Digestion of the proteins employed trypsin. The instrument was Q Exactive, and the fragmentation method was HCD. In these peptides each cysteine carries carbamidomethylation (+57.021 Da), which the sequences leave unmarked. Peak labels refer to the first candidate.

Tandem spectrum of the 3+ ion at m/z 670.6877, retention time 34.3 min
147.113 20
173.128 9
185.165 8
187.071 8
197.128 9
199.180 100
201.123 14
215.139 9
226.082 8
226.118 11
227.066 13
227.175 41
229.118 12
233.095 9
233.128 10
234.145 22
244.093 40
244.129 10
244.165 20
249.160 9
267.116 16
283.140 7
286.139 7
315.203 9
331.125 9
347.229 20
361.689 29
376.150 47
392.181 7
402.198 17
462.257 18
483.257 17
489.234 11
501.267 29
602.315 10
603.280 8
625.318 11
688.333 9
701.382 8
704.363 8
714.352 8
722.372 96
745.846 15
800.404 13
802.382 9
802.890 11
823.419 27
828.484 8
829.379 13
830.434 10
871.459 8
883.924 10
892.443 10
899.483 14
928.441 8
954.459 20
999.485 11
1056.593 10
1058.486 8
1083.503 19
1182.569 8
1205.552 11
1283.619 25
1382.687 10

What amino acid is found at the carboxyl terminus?
Lysine (K)

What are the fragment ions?
147.113 = y1, 173.128 = int(VT-CO), 197.128 = int(LT-H2O), 199.180 = a2, 201.123 = int(VT), 215.139 = int(LT), 227.175 = b2, 229.118 = int(VE), 233.095 = int(MT), 234.145 = y2, 244.129 = int(DK), 347.229 = y3, 361.689 = y6^2, 376.150 = int(PYD), 392.181 = int(YDL), 402.198 = int(TGDK), 462.257 = y4, 489.234 = int(PYDL), 625.318 = y5, 704.363 = y6-H2O, 722.372 = y6, 823.419 = y7, 828.484 = b8, 883.924 = y16-NH3^2, 892.443 = y16^2, 954.459 = y8, 1056.593 = b10, 1083.503 = y9, 1182.569 = y10, 1283.619 = y11, 1382.687 = y12

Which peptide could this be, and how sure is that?
ILTGDKVTVEMTPYDLSK 0.99